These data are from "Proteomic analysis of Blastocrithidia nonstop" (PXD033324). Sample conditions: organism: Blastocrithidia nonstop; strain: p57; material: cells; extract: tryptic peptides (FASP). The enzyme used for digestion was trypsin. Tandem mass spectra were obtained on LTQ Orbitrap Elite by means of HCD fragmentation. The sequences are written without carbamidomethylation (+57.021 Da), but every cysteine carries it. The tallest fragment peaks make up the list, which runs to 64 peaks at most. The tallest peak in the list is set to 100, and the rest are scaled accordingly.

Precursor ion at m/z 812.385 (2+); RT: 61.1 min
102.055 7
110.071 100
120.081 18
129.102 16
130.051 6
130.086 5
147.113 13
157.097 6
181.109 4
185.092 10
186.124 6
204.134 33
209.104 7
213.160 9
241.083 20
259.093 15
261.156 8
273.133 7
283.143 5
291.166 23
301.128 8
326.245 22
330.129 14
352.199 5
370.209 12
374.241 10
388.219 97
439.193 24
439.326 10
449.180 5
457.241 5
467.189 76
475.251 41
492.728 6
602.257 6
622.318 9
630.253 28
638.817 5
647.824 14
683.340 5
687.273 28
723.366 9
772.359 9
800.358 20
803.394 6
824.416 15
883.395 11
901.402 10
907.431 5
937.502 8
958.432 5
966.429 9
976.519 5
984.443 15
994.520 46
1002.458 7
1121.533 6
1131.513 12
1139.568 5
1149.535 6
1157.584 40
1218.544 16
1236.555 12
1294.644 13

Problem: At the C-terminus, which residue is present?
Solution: Residue: lysine (K).

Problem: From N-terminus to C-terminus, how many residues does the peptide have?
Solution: Length: 15 residues.

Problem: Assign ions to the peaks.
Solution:
a1	102.055
H immonium	110.071
F immonium	120.081
y1-H2O	129.102
b1	130.051
y1-NH3	130.086
y1	147.113
int SP-CO	157.097
int AH-CO	181.109
int SP	185.092
y2-H2O	186.124
y2	204.134
int AH	209.104
b2-H2O	241.083
b2	259.093
int HY-CO	273.133
y3	291.166
int HY	301.128
b3	330.129
y4-H2O	370.209
y4	388.219
a4	439.193
b4-H2O	449.180
y5-H2O	457.241
b4	467.189
y5	475.251
b9-H2O²⁺	492.728
a5	602.257
y6	622.318
b5	630.253
y12-H2O²⁺	638.817
y12²⁺	647.824
y13²⁺	683.340
b6	687.273
y7	723.366
a7	772.359
b7	800.358
y8	824.416
b8-H2O	883.395
b8	901.402
y9	937.502
y10-H2O	976.519
b9-H2O	984.443
y10	994.520
b9	1002.458
b10-H2O	1131.513
y11-H2O	1139.568
y11	1157.584
b11-H2O	1218.544
b11	1236.555
y12	1294.644

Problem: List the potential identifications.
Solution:
#1 (ac)-SEAHYGLTTFSPSGK	99%